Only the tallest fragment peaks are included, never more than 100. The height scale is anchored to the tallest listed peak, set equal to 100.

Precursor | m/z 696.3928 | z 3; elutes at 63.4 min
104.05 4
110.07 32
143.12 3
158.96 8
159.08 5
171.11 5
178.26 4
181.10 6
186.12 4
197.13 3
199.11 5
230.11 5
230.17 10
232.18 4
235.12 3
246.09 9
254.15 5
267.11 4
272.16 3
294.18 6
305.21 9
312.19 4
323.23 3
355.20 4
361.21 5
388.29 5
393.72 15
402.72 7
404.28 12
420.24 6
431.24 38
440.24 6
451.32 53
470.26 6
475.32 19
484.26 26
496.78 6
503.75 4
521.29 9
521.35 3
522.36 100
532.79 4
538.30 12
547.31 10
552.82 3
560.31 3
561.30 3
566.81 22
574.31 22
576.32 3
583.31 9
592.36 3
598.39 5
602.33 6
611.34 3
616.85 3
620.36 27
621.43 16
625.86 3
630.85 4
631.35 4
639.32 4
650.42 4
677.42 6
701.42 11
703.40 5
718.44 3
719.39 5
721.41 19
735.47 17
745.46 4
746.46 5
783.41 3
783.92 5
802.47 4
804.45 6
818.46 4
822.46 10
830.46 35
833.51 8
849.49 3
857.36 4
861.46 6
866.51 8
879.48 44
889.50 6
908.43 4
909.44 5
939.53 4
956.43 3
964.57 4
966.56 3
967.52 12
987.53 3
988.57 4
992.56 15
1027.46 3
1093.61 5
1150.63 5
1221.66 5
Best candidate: (tmtpro)-DTVTTGLTGAMNVAK(tmtpro)
Probability correct: 0.99
Modifications: a TMTpro tag on the N-terminus and a TMTpro tag on K15 | Intensity explained: 42% | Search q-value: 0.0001 | Protein: Perilipin-4 (Plin4, O88492) | Observed mass: 2086.157 Da
Interpreted peaks: [(522.36, "y2+"), (451.32, "y1+"), (879.48, "b6+"), (620.36, "b3+"), (721.41, "b4+"), (735.47, "y4+"), (621.43, "y3+"), (992.56, "b7+"), (822.46, "b5+"), (521.29, "b2+"), (305.21, "intact tag"), (866.51, "y5+"), (861.46, "b6-H2O+"), (420.24, "b1+"), (804.45, "b5-H2O+"), (1093.61, "b8+"), (703.40, "b4-H2O+"), (1221.66, "b10+"), (254.15, "int(TGL-H2O)"), (230.11, "int(TGA)"), (1150.63, "b9+"), (964.57, "a7+"), (104.05, "immonium M"), (718.44, "y4-NH3+"), (592.36, "a3+"), (272.16, "int(TGL)"), (849.49, "y5-NH3+")]

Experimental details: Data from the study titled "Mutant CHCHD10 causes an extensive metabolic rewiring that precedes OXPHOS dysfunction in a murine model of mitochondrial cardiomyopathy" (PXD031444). Species of origin: Mus musculus. Proteins were subjected to digestion with trypsin. Spectra were acquired by HCD fragmentation; the instrument was Orbitrap Fusion Lumos.